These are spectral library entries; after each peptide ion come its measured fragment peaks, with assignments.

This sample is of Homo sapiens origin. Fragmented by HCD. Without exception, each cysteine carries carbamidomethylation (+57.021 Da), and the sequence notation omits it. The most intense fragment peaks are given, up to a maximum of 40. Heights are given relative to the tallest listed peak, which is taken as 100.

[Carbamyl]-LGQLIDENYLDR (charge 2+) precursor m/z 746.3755
[129.102, 39](a1) [147.113, 5] [157.097, 39](b1) [169.061, 7] [171.113, 8]
[175.119, 39](y1) [186.087, 27](int(GQ)) [188.139, 12] [214.118, 14](b2) [214.155, 5](int(QL-CO))
[218.150, 14] [231.145, 26] [242.150, 4](int(QL)) [245.076, 4](int(DE)) [254.150, 5]
[273.119, 4](y2-NH3) [290.146, 11](y2) [299.171, 55](int(GQL)) [325.151, 7](b3-NH3) [333.177, 5]
[342.177, 42](b3) [346.125, 4] [367.234, 6] [403.229, 8](y3) [412.256, 4](int(GQLI))
[455.260, 22](b4) [510.186, 4] [519.293, 8] [522.185, 5](int(DENY)) [566.294, 8](y4)
[635.269, 4] [680.336, 20](y5) [791.374, 6](y6-H2O) [809.379, 40](y6) [907.394, 5]
[924.405, 100](y7) [1037.489, 89](y8) [1150.574, 44](y9) [1318.647, 4] [1335.650, 21](y11)
How sure: high, 99%

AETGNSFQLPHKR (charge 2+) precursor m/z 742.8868
[120.081, 5](imm(F)) [129.103, 11] [147.113, 5] [173.093, 10](a2) [175.120, 23](y1)
[199.072, 19] [201.088, 12](b2) [217.083, 14] [226.156, 11] [231.114, 9]
[235.120, 5](int(PH)) [241.082, 4] [244.167, 35] [259.110, 4] [297.157, 10]
[303.215, 5](y2) [328.119, 4] [346.136, 11] [357.252, 8] [363.216, 8](int(PHK))
[411.201, 9] [440.273, 4](y3) [442.161, 4] [457.173, 16] [471.295, 4]
[524.284, 18] [537.329, 100](y4) [582.328, 3] [599.355, 10] [642.842, 11](y11^2)
[650.416, 21](y5) [761.444, 3](y6-NH3) [767.445, 32] [778.472, 19](y6) [881.489, 12]
[925.548, 15](y7) [1012.577, 22](y8) [1126.613, 4](y9) [1183.633, 10](y10) [1284.677, 9](y11)
How sure: high, 99%

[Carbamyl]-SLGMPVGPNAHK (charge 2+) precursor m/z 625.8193
[129.102, 16](y1-H2O) [131.045, 4](b1) [147.113, 8](y1) [169.134, 14](int(PV-CO)) [173.129, 11]
[175.119, 11] [197.129, 5](int(PV)) [201.123, 8] [212.139, 7] [217.136, 10]
[226.119, 43](b2-H2O) [244.129, 23](b2) [258.145, 27] [283.140, 4](b3-H2O) [284.172, 10](y2)
[301.151, 100](b3) [375.206, 4] [396.229, 6] [410.186, 4] [410.227, 17](y8^2)
[472.287, 9] [477.220, 8] [525.271, 5] [536.283, 6](int(PVGPNA)) [545.268, 4]
[566.305, 9](y5) [605.313, 6] [623.326, 41](y6) [633.310, 13] [645.346, 5]
[673.341, 16] [691.357, 10] [722.394, 10](y7) [741.347, 13] [798.860, 17]
[799.362, 19] [801.437, 6] [802.424, 5](y8-NH3) [819.447, 76](y8) [1007.511, 7](y10)
How sure: high, 99%